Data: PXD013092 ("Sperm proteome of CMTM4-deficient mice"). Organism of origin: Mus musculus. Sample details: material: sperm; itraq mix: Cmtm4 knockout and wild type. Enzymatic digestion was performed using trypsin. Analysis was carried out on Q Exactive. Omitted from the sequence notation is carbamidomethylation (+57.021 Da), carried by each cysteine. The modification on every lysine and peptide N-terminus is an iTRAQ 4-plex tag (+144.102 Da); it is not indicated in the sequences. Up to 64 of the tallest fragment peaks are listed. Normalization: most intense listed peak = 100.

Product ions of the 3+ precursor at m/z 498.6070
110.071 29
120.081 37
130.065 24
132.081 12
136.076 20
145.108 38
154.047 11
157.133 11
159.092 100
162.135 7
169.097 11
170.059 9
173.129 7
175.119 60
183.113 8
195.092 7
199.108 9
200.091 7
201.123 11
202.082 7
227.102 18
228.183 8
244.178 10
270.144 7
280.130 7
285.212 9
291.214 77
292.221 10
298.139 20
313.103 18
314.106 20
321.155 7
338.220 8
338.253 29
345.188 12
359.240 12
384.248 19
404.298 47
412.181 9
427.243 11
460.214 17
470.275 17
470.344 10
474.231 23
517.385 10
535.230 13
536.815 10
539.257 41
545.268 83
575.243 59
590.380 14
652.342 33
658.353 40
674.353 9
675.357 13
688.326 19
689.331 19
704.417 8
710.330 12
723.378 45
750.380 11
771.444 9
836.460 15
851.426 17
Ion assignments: imm. Y (136.076), whole tag (145.108), y1 (175.119), y2-NH3 (321.155), b2 (345.188), b3 (474.231), y4 (539.257), b4 (545.268), y5 (652.342), b5 (658.353), y6 (723.378), b6 (771.444), y7 (836.460)
Sequence: AEEAIIALSNYR (prob. 0.99)
Mods: only the fixed ones
Formula: C63[13C]3H108N17[15N]O21
Monoisotopic mass: 1492.8007 Da
Precursor error: -1.1 ppm
Intensity explained: 32%
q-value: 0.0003
Observed mass: 1492.799 Da